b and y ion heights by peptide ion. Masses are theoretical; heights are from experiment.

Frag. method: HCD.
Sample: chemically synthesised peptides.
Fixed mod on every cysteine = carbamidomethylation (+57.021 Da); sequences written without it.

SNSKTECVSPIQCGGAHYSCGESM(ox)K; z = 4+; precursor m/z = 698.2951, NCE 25
picco 147.11 int. 4 <y1>
picco 202.08 int. 4 <b2>
picco 404.17 int. 8 <b7²⁺>
picco 453.70 int. 8 <b8²⁺>
picco 497.22 int. 20 <b9²⁺>
picco 545.75 int. 5 <b10²⁺>
picco 599.92 int. 51 <y16³⁺>
picco 628.93 int. 14 <y17³⁺>
picco 666.32 int. 6 <b12²⁺>
picco 730.27 int. 10 <y13²⁺>
picco 794.30 int. 23 <y14²⁺>
picco 807.33 int. 15 <b7>
picco 850.84 int. 11 <y15²⁺>
picco 899.37 int. 100 <y16²⁺>
picco 906.40 int. 12 <b8>
picco 942.89 int. 28 <y17²⁺>
picco 993.43 int. 17 <b9>

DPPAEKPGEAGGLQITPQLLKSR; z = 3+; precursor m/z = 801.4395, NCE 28
picco 175.12 int. 3 <y1>
picco 213.09 int. 19 <b2>
picco 262.15 int. 6 <y2>
picco 310.14 int. 7 <b3>
picco 372.74 int. 1 <y6²⁺>
picco 381.18 int. 8 <b4>
picco 390.25 int. 8 <y3>
picco 421.27 int. 37 <y7²⁺>
picco 471.79 int. 19 <y8²⁺>
picco 496.74 int. 2 <b10²⁺>
picco 503.33 int. 7 <y4>
picco 510.22 int. 13 <b5>
picco 528.33 int. 7 <y9²⁺>
picco 553.76 int. 4 <b12²⁺>
picco 592.36 int. 10 <y10²⁺>
picco 610.30 int. 7 <b13²⁺>
picco 616.41 int. 5 <y5>
picco 638.31 int. 5 <b6>
picco 648.90 int. 3 <y11²⁺>
picco 674.33 int. 21 <b14²⁺>
picco 677.41 int. 1 <y12²⁺>
picco 705.92 int. 2 <y13²⁺>
picco 730.87 int. 8 <b15²⁺>
picco 735.37 int. 1 <b7>
picco 741.44 int. 5 <y14²⁺>
picco 744.47 int. 4 <y6>
picco 781.40 int. 7 <b16²⁺>
picco 792.39 int. 1 <b8>
picco 834.48 int. 1 <y16²⁺>
picco 841.53 int. 100 <y7>
picco 883.00 int. 31 <y17²⁺>
picco 921.43 int. 2 <b9>
picco 942.57 int. 49 <y8>
picco 947.05 int. 9 <y18²⁺>
picco 950.49 int. 1 <b19²⁺>
picco 992.47 int. 2 <b10>
picco 1011.57 int. 2 <y19²⁺>
picco 1047.09 int. 7 <y20²⁺>
picco 1049.49 int. 1 <b11>
picco 1055.66 int. 29 <y9>
picco 1095.62 int. 32 <y21²⁺>
picco 1106.51 int. 4 <b12>
picco 1183.72 int. 12 <y10>
picco 1219.60 int. 7 <b13>
picco 1296.80 int. 1 <y11>
picco 1347.65 int. 5 <b14>
picco 1353.82 int. 1 <y12>
picco 1410.84 int. 1 <y13>
picco 1460.74 int. 2 <b15>
picco 1481.88 int. 1 <y14>
picco 1561.79 int. 2 <b16>
picco 1610.92 int. 1 <y15>
picco 1765.00 int. 1 <y17>

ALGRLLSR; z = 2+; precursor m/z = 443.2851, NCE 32
picco 175.12 int. 100 <y1>
picco 185.13 int. 54 <b2>
picco 242.15 int. 5 <b3>
picco 262.15 int. 22 <y2>
picco 312.71 int. 1 <b6²⁺>
picco 322.71 int. 7 <y5²⁺>
picco 351.22 int. 20 <y6²⁺>
picco 356.23 int. 3 <b7²⁺>
picco 375.24 int. 29 <y3>
picco 398.25 int. 31 <b4>
picco 407.77 int. 17 <y7²⁺>
picco 488.32 int. 70 <y4>
picco 511.34 int. 12 <b5>
picco 624.42 int. 37 <b6>
picco 701.44 int. 7 <y6>
picco 711.45 int. 41 <b7>

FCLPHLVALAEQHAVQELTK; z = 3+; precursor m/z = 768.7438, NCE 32
picco 147.11 int. 37 <y1>
picco 248.16 int. 34 <y2>
picco 308.11 int. 100 <b2>
picco 361.24 int. 12 <y3>
picco 421.19 int. 14 <b3>
picco 463.26 int. 16 <y8²⁺>
picco 469.75 int. 5 <b8²⁺>
picco 490.29 int. 10 <y4>
picco 526.29 int. 5 <b9²⁺>
picco 527.29 int. 3 <y9²⁺>
picco 591.81 int. 2 <y10²⁺>
picco 618.35 int. 16 <y5>
picco 655.30 int. 12 <b5>
picco 683.87 int. 8 <y12²⁺>
picco 717.41 int. 23 <y6>
picco 719.39 int. 14 <y13²⁺>
picco 758.89 int. 8 <b13²⁺>
picco 788.45 int. 33 <y7>
picco 794.41 int. 14 <b14²⁺>
picco 825.46 int. 19 <y15²⁺>
picco 843.94 int. 10 <b15²⁺>
picco 867.45 int. 9 <b7>
picco 893.99 int. 16 <y16²⁺>
picco 907.97 int. 6 <b16²⁺>
picco 925.51 int. 30 <y8>
picco 938.49 int. 11 <b8>
picco 942.52 int. 42 <y17²⁺>
picco 972.49 int. 14 <b17²⁺>
picco 999.06 int. 6 <y18²⁺>
picco 1029.04 int. 4 <b18²⁺>
picco 1051.58 int. 9 <b9>
picco 1053.57 int. 9 <y9>
picco 1079.56 int. 3 <b19²⁺>
picco 1122.61 int. 8 <b10>
picco 1182.61 int. 10 <y10>
picco 1251.66 int. 8 <b11>
picco 1253.65 int. 16 <y11>
picco 1366.73 int. 8 <y12>
picco 1379.71 int. 9 <b12>
picco 1437.77 int. 15 <y13>
picco 1536.84 int. 8 <y14>
picco 1649.92 int. 4 <y15>

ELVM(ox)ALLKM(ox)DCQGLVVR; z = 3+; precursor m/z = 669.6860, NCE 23
picco 175.12 int. 4 <y1>
picco 243.13 int. 18 <b2>
picco 274.19 int. 5 <y2>
picco 336.21 int. 1 <y6²⁺>
picco 373.26 int. 8 <y3>
picco 416.23 int. 4 <y7²⁺>
picco 473.74 int. 1 <y8²⁺>
picco 486.34 int. 4 <y4>
picco 489.24 int. 3 <b4>
picco 531.29 int. 1 <b9²⁺>
picco 543.36 int. 28 <y5>
picco 547.26 int. 3 <y9²⁺>
picco 560.27 int. 3 <b5>
picco 588.80 int. 3 <b10²⁺>
picco 611.31 int. 40 <y10²⁺>
picco 667.85 int. 47 <y11²⁺>
picco 671.42 int. 14 <y6>
picco 673.36 int. 5 <b6>
picco 724.39 int. 35 <y12²⁺>
picco 732.85 int. 2 <b12²⁺>
picco 759.91 int. 52 <y13²⁺>
picco 786.44 int. 4 <b7>
picco 817.90 int. 3 <b14²⁺>
picco 831.45 int. 15 <y7>
picco 833.43 int. 100 <y14²⁺>
picco 882.96 int. 24 <y15²⁺>
picco 946.48 int. 6 <y8>
picco 1093.51 int. 3 <y9>

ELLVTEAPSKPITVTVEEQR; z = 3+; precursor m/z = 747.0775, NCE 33
picco 175.12 int. 33 <y1>
picco 243.13 int. 88 <b2>
picco 303.18 int. 16 <y2>
picco 356.22 int. 40 <b3>
picco 432.22 int. 14 <y3>
picco 561.26 int. 23 <y4>
picco 586.32 int. 9 <y10²⁺>
picco 650.37 int. 11 <y11²⁺>
picco 660.33 int. 14 <y5>
picco 742.41 int. 51 <y13²⁺>
picco 756.41 int. 10 <b7>
picco 761.38 int. 44 <y6>
picco 777.93 int. 33 <y14²⁺>
picco 842.45 int. 12 <y15²⁺>
picco 860.45 int. 15 <y7>
picco 892.97 int. 60 <y16²⁺>
picco 942.51 int. 25 <y17²⁺>
picco 961.49 int. 30 <y8>
picco 999.05 int. 15 <y18²⁺>
picco 1074.58 int. 9 <y9>
picco 1171.63 int. 100 <y10>
picco 1483.81 int. 9 <y13>

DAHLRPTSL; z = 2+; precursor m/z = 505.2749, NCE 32
picco 110.07 int. 33 <H immonium>
picco 132.10 int. 8 <y1>
picco 187.07 int. 3 <b2>
picco 219.13 int. 9 <y2>
picco 297.16 int. 2 <b5²⁺>
picco 320.18 int. 2 <y3>
picco 324.13 int. 33 <b3>
picco 345.69 int. 1 <b6²⁺>
picco 396.21 int. 6 <b7²⁺>
picco 412.24 int. 100 <y7²⁺>
picco 417.23 int. 12 <y4>
picco 437.21 int. 6 <b4>
picco 439.73 int. 9 <b8²⁺>
picco 447.76 int. 17 <y8²⁺>
picco 573.34 int. 38 <y5>
picco 593.32 int. 12 <b5>
picco 686.42 int. 79 <y6>
picco 791.42 int. 4 <b7>
picco 823.48 int. 18 <y7>
picco 878.45 int. 3 <b8>
picco 894.52 int. 1 <y8>

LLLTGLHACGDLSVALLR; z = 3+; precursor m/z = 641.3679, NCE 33
picco 175.12 int. 19 <y1>
picco 227.18 int. 59 <b2>
picco 288.20 int. 6 <y2>
picco 340.26 int. 4 <b3>
picco 401.29 int. 6 <y3>
picco 472.32 int. 23 <y4>
picco 518.78 int. 2 <b10²⁺>
picco 571.39 int. 11 <y5>
picco 656.35 int. 52 <y12²⁺>
picco 658.42 int. 22 <y6>
picco 712.89 int. 11 <y13²⁺>
picco 741.40 int. 22 <y14²⁺>
picco 771.51 int. 22 <y7>
picco 791.92 int. 47 <y15²⁺>
picco 848.46 int. 100 <y16²⁺>
picco 886.54 int. 4 <y8>
picco 905.01 int. 23 <y17²⁺>
picco 943.56 int. 16 <y9>
picco 1103.59 int. 38 <y10>
picco 1151.59 int. 5 <b11>
picco 1174.62 int. 48 <y11>
picco 1311.68 int. 13 <y12>

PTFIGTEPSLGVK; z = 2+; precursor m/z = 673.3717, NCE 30
picco 147.11 int. 27 <y1>
picco 199.11 int. 52 <b2>
picco 246.18 int. 7 <y2>
picco 303.20 int. 12 <y3>
picco 346.18 int. 57 <b3>
picco 416.29 int. 5 <y4>
picco 459.26 int. 14 <b4>
picco 600.37 int. 38 <y6>
picco 729.41 int. 10 <y7>
picco 746.37 int. 5 <b7>
picco 830.46 int. 17 <y8>
picco 887.48 int. 100 <y9>
picco 1000.57 int. 35 <y10>
picco 1147.64 int. 33 <y11>

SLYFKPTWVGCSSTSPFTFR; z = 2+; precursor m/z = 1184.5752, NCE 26
picco 175.12 int. 6 <y1>
picco 201.12 int. 7 <b2>
picco 364.19 int. 100 <b3>
picco 511.26 int. 49 <b4>
picco 639.35 int. 9 <b5>
picco 667.36 int. 9 <y5>
picco 837.45 int. 5 <b7>
picco 929.45 int. 15 <y16²⁺>
picco 1023.53 int. 6 <b8>
picco 1122.60 int. 19 <b9>
picco 1246.55 int. 38 <y11>
picco 1345.62 int. 8 <y12>
picco 1729.80 int. 30 <y15>